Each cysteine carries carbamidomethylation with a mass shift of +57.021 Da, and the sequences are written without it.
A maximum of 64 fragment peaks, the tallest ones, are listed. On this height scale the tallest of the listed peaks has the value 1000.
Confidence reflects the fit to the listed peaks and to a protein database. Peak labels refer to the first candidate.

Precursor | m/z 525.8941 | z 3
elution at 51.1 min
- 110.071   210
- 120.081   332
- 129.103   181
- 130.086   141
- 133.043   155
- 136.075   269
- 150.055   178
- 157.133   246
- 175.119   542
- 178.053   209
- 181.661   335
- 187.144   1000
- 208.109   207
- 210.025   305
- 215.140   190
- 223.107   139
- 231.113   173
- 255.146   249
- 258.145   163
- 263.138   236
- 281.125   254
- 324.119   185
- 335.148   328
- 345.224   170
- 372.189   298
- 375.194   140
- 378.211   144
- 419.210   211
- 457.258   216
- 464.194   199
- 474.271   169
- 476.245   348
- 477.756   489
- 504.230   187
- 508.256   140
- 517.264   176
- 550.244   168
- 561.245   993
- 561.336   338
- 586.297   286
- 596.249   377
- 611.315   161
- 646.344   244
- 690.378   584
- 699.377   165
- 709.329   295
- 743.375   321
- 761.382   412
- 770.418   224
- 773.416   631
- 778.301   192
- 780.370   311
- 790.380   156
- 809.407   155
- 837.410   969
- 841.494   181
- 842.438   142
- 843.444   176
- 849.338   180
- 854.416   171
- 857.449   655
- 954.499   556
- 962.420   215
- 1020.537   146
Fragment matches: y1 at 175.12, y2 at 335.15, y3 at 464.19, y4 at 561.25, y4++ at 281.13, y6 at 778.30, y7 at 849.34, y8 at 962.42, y9++ at 550.24, b5-H2O at 596.25, b6-H2O at 709.33, b7-H2O at 780.37, imm(H) at 110.07, imm(F) at 120.08, imm(C(cam)) at 133.04
Ranked matches: {"EFEAHLAGCPECR": "very high"}
Mods: only the fixed ones
Formula: C65H98N20O22S2
Theoretical neutral mass: 1574.6606 Da
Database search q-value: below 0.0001
Taxon: Mycobacterium tuberculosis

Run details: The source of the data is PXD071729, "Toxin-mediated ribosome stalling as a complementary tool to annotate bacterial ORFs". The sample was prepared from Mycobacterium tuberculosis H37Rv. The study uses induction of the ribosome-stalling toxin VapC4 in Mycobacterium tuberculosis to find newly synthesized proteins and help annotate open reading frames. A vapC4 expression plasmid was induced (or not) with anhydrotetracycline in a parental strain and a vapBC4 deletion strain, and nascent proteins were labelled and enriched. Digestion was done with trypsin. Acquisition was done on Orbitrap Eclipse.